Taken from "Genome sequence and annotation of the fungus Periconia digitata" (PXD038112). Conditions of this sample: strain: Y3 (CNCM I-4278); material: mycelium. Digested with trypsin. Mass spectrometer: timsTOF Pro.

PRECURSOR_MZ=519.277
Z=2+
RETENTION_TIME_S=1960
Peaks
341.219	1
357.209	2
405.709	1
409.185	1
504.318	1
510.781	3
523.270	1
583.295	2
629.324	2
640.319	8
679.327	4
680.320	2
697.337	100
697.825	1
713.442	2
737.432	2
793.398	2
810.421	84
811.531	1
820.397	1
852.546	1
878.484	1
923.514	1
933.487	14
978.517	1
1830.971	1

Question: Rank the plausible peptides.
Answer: NLIGGFFNR
How sure: very high, 99%

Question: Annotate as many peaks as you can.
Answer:
  697.337 y6
  810.421 y7
  640.319 y5
  583.295 y4
  793.398 y7-NH3
  680.320 y6-NH3
  409.185 FFN internal
  405.709 y7^2+
  341.219 b3
  923.514 y8